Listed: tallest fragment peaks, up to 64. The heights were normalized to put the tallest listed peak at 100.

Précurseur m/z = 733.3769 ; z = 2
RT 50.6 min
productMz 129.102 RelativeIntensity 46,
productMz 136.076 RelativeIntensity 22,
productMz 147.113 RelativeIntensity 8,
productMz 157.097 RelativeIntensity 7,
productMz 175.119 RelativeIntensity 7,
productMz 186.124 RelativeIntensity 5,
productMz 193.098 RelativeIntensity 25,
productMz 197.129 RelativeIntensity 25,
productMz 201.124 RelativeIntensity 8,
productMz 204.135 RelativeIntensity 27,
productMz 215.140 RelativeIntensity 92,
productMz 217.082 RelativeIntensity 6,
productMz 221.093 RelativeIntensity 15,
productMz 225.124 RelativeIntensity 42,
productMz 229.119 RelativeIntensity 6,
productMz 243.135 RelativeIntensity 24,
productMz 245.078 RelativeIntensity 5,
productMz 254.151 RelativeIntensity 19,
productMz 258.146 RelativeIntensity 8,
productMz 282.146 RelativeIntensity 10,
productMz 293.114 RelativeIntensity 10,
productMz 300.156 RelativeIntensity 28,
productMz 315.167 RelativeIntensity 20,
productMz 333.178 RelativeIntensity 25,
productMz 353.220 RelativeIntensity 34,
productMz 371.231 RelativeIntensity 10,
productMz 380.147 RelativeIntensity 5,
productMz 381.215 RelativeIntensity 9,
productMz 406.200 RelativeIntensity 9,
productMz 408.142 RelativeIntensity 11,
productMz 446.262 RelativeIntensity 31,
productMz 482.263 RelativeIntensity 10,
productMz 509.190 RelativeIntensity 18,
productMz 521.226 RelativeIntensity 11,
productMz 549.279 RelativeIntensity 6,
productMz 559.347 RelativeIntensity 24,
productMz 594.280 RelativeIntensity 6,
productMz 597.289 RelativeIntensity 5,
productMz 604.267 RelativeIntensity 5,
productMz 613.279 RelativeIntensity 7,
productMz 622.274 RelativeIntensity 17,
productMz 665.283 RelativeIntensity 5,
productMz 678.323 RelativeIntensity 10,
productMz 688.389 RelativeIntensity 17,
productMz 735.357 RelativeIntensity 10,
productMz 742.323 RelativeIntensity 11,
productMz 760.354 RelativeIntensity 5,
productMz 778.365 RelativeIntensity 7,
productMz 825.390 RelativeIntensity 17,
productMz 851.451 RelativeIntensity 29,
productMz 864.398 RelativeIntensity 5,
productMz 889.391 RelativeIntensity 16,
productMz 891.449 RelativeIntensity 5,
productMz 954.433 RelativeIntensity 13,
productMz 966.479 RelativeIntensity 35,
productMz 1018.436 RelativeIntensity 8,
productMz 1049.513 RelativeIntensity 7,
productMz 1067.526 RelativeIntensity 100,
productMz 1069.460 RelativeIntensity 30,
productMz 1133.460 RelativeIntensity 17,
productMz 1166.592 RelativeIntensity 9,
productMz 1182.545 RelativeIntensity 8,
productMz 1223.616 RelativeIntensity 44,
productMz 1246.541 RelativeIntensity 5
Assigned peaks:
147.11	y(1)+
204.14	y(2)+
333.18	y(3)+
446.26	y(4)+
559.35	y(5)+
688.39	y(6)+
1223.62	y(10)+
243.14	b(2)+
406.20	b(3)+
521.23	b(4)+
778.37	b(6)+
129.10	y(1)-H2O+
186.12	y(2)-H2O+
315.17	y(3)-H2O+
225.12	b(2)-H2O+
760.35	b(6)-H2O+
889.39	b(7)-H2O+
215.14	a(2)+
300.16	internal-LQ(deam)G
353.22	internal-KEL-H2O
371.23	internal-KEL
408.14	internal-YN(deam)E
136.08	imm Y
Top hit: EIYN(deam)EKELLQ(deam)GK (confidence 95%)
Modified residues: deamidation on N4 and deamidation on Q10 | Molecular formula: C65H104N14O24 | Calculated monoisotopic mass: 1464.7348 Da | Precursor error: +3.0 ppm | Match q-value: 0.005 | Order not shown by the fragments: E1-I2, E5-K6

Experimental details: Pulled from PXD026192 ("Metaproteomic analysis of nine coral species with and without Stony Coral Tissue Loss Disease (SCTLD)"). Peptides were generated by digestion with trypsin. For these measurements the instrument was Orbitrap Fusion Lumos.